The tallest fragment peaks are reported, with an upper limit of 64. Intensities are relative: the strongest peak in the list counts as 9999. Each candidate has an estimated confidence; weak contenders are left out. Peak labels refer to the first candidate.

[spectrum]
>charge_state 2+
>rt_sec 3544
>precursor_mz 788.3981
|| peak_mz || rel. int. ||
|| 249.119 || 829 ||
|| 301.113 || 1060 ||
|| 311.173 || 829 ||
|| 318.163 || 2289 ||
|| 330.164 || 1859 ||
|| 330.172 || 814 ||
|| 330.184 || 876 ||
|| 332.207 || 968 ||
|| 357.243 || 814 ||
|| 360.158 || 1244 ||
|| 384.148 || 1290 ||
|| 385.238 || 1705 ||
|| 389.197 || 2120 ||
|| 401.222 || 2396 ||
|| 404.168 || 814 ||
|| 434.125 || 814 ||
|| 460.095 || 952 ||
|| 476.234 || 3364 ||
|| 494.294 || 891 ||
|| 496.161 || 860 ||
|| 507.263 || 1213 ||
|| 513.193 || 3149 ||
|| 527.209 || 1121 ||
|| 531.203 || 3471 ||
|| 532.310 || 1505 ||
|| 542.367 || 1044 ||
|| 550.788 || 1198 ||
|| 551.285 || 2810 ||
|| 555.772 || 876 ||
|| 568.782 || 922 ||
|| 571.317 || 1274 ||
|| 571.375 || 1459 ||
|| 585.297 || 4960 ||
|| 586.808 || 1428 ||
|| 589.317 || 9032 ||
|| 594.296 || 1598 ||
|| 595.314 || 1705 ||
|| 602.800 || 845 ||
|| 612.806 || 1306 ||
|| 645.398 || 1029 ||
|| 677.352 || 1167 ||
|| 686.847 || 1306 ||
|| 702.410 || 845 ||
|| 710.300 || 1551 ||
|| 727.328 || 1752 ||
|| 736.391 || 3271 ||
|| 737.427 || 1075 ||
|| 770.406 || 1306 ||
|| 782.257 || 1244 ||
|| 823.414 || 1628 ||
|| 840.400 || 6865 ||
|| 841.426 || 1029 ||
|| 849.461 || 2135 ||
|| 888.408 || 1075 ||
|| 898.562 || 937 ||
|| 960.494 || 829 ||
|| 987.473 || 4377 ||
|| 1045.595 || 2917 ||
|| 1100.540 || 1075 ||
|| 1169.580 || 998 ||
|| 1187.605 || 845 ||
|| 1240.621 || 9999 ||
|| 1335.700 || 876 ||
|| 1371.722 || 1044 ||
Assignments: GDQ internal 301.113; y3+ 318.163; y4+ 389.197; y5+ 476.234; b5-H2O+ 513.193; b5+ 531.203; y6-H2O+ 571.317; y6+ 589.317; b7-NH3+ 710.300; b7+ 727.328; y7+ 736.391; b8+ 840.400; y8+ 849.461; b9+ 987.473; y10+ 1045.595; b11-H2O+ 1169.580; b11+ 1187.605; b12-H2O+ 1240.621; b13+ 1371.722
Match: EGDQTPVLFLSALGE
Match probability: 99%
Alternatives: n/a
Modified residues: none
Formula: C70H110N16O25
Calculated monoisotopic mass: 1574.7828 Da
Matched intensity: 52%
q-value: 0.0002
Protein: Two-component response regulator (CCNA_02845, A0A0H3CD88)
Residues: 69-83
Taxon: Caulobacter vibrioides
Specificity: one end was not made by the enzyme
Order not fixed by the main ion series: E1-T5, P6-V7, G14-E15

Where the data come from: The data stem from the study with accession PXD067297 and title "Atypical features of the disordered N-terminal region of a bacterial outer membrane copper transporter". Sample species: Caulobacter vibrioides NA1000. Conditions of this sample: strain: NA1000; medium: PYE. Enzyme used for proteolysis: trypsin. Spectrometer: timsTOF Pro.